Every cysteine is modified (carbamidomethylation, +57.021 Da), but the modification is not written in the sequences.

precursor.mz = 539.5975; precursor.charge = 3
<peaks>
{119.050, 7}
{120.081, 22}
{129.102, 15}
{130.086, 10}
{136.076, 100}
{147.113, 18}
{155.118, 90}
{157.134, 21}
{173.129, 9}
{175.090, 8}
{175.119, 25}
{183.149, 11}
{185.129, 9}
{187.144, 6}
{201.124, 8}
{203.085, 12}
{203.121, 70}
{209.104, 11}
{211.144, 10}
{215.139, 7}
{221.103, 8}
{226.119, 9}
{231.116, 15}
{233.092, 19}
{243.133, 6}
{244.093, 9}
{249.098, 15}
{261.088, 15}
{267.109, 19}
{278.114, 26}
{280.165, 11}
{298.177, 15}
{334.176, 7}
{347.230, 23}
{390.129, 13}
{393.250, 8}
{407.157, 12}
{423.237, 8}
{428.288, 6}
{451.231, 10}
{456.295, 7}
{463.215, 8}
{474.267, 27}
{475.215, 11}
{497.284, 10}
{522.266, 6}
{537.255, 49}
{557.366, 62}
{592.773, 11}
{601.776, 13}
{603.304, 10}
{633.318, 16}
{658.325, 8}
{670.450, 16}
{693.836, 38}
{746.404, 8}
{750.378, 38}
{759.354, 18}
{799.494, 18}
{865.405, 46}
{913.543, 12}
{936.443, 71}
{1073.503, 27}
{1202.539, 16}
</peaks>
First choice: VMAIEHADFEGIER
ID confidence: 0.99
PTMs: none; Molecular formula: C70H109N19O23S; Precursor error: +2.6 ppm; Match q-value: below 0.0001; Observed mass: 1615.771 Da
Explained peaks: 120.081 imm F | 175.119 y1 | 203.121 a2 | 231.116 b2 | 451.231 int. AIEH | 474.267 y4 | 537.255 y9++ | 592.773 y10-H2O++ | 601.776 y10++ | 603.304 y5 | 658.325 y11++ | 693.836 y12++ | 750.378 y6 | 759.354 y13++ | 865.405 y7 | 936.443 y8 | 1073.503 y9 | 1202.539 y10
Probably mixed in: YNELPISIK (2+, m/z 538.80): 147.113 y1 | 278.114 b2 | 347.230 y3 | 407.157 b3 | 557.366 y5 | 670.450 y6 | 799.494 y7

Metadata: The sample was digested using trypsin. Fragmentation method: HCD.